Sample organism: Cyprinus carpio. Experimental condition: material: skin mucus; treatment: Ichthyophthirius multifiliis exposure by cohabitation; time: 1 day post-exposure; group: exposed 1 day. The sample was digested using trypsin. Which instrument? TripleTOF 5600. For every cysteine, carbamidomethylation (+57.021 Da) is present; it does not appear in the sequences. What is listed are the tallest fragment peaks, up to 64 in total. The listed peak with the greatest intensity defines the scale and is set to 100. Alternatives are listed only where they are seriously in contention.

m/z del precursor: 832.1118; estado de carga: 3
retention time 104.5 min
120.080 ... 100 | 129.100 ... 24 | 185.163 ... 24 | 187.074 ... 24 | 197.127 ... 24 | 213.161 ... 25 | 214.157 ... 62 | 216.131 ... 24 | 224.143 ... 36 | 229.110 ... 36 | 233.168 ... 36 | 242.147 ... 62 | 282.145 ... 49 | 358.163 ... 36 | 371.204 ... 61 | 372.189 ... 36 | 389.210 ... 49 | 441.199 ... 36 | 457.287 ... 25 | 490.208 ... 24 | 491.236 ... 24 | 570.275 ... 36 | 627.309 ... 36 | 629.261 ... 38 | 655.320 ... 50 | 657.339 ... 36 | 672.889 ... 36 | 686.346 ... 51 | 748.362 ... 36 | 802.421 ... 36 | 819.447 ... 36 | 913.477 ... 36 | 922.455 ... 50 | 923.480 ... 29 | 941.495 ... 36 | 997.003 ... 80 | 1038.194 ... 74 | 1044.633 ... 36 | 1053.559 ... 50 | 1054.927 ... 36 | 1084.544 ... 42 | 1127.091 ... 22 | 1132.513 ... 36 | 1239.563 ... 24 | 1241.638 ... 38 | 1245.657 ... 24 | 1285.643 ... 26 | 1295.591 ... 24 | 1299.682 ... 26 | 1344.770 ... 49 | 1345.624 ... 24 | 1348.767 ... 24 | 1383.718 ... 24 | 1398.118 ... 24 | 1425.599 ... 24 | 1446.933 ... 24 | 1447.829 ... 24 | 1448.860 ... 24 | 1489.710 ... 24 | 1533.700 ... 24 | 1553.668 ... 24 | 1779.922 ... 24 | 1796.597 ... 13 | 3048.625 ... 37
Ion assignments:
1044.633 y9
1344.770 y11
672.889 y11²⁺
923.480 y16²⁺
997.003 y17²⁺
1053.559 y18²⁺
1127.091 y19²⁺
242.147 b2
922.455 b8
224.143 b2-H2O
371.204 b3-H2O
372.189 b3-NH3
214.157 a2
120.080 F immonium
Suggested sequence: QLFIFTDGEVWNTKEVLDLVK
Conf.: probable
Modifications: none; Precursor error: -0.8 ppm; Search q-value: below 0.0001; Neutral mass: 2493.314 Da